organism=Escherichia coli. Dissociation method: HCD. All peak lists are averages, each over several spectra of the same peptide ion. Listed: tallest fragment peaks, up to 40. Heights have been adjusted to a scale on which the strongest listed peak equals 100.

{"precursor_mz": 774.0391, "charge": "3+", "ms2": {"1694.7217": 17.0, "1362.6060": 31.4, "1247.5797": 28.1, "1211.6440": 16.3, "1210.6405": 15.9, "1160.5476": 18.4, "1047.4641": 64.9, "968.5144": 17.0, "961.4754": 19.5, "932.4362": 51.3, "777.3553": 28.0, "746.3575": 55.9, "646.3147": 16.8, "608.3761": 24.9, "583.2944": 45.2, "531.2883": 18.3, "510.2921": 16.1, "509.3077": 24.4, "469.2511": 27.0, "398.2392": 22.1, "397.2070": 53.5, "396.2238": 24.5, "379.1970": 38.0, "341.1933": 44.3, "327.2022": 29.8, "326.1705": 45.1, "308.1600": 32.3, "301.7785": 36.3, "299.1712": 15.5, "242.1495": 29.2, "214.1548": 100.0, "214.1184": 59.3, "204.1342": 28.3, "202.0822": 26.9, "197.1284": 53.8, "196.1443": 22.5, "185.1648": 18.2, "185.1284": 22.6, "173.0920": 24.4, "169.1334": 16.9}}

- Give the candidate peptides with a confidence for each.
  QITALVSNMDSLDWYNGAHGK 0.99

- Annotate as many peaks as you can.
  173.0920: int(TA), 185.1284: int(AL), 202.0822: int(SN), 204.1342: y2, 214.1548: a2, 242.1495: b2, 326.1705: b3-NH3, 341.1933: y3, 396.2238: b4-H2O, 397.2070: b4-NH3, 469.2511: y5, 509.3077: b5-H2O, 510.2921: b5-NH3, 583.2944: y6, 608.3761: b6-H2O, 746.3575: y7, 932.4362: y8, 1047.4641: y9, 1160.5476: parent++, 1247.5797: y11, 1362.6060: y12, 1694.7217: y15

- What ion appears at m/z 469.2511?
  The peak at m/z 469.2511 is assigned to y5, which represents the last 5 residues (GAHGK), charge 1+.

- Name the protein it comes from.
  Type I restriction enzyme EcoKI methylase subunit (hsdM, P08957), residues 102 to 122.